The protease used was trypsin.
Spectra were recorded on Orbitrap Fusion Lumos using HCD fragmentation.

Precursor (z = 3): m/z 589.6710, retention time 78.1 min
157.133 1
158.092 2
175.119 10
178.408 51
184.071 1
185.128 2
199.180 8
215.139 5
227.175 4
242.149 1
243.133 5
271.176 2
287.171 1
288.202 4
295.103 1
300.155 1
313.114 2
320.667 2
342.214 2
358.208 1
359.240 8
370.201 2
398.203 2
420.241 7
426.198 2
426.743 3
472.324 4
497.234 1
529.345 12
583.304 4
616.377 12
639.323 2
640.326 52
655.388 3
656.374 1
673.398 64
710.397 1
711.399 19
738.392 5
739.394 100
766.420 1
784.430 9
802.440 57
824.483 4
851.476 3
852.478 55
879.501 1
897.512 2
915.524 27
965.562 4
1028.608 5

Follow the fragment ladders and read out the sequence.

The 3+ precursor ion, m/z 589.6710, has neutral mass 1765.991 Da.

y ladder (C-terminus first), start = water + proton (19.018):
y1 175.119: +156.101 = R
y2 288.202: +113.083 = L/I
y3 359.240: +71.038 = A
y4 472.324: +113.084 = L/I
y5 529.345: +57.021 = G
y6 616.377: +87.032 = S
y7 673.398: +57.021 = G
y8 802.440: +129.042 = E
y9 915.524: +113.084 = L/I
y10 1028.608: +113.084 = L/I
Taking the last y ion from MH+ leaves 738.39 = an unresolved gap

b series (read from the N-terminus; start 1.007, a proton):
b1 420.241: +419.234 = D with the terminal +304.21
b2 583.304: +163.063 = Y
b3 640.326: +57.022 = G
b4 739.394: +99.068 = V
b5 852.478: +113.084 = L/I
b6 965.562: +113.084 = L/I

Answer: the peptide is (tmtpro)-DYGVLLEGSGLALR, with calculated mass 1765.990 Da. Telling L from I takes more than these masses.

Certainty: high, 99%
Interpreted peaks:
157.133,int LA-CO
158.092,y1-NH3+
175.119,y1+
185.128,int LA
199.180,int LL-CO
215.139,int LE-CO
227.175,int LL
242.149,int GLA
243.133,int LE
271.176,y2-NH3+
288.202,y2+
300.155,int LEG
342.214,y3-NH3+
359.240,y3+
420.241,b1+
472.324,y4+
529.345,y5+
583.304,b2+
616.377,y6+
640.326,b3+
655.388,y7-H2O+
656.374,y7-NH3+
673.398,y7+
711.399,a4+
739.394,b4+
784.430,y8-H2O+
802.440,y8+
824.483,a5+
852.478,b5+
897.512,y9-H2O+
915.524,y9+
965.562,b6+
1028.608,y10+